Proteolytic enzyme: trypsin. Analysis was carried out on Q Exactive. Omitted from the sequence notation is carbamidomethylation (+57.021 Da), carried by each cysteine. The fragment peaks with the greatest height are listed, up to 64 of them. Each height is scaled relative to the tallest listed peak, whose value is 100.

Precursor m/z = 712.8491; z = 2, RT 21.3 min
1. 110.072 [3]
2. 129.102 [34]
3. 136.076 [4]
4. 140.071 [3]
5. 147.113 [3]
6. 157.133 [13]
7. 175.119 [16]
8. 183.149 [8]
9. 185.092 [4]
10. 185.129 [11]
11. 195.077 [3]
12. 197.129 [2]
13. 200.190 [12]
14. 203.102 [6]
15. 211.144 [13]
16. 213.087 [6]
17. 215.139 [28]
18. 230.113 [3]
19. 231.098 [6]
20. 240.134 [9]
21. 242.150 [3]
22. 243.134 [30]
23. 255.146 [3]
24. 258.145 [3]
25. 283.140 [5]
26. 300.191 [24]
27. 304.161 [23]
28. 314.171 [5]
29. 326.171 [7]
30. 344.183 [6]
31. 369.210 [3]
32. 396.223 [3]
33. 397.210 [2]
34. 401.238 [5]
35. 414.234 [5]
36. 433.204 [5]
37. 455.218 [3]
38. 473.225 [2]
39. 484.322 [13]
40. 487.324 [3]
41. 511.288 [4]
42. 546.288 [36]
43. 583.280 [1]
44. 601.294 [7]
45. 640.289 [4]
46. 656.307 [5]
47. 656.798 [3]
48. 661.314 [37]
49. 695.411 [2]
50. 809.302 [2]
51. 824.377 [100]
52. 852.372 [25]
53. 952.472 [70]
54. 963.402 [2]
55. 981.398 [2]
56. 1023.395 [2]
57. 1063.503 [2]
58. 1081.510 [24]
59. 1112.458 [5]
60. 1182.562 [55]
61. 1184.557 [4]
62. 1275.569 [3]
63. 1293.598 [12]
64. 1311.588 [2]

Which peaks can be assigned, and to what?
136.08 imm Y
175.12 y1
203.10 internal ET-CO
213.09 internal ET-H2O
215.14 a2
231.10 internal ET
240.13 internal EK-H2O
243.13 b2
258.15 internal EK
304.16 y2
326.17 b3-H2O
344.18 b3
433.20 y3
473.23 b4
546.29 y4
656.31 y10^2+
661.31 y5
824.38 y6
952.47 y7
1063.50 y8-H2O
1081.51 y8
1182.56 y9
1293.60 y10-H2O

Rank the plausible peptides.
{"LETEKYDLEER": "99%"}

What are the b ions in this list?
b2, b3 and b4.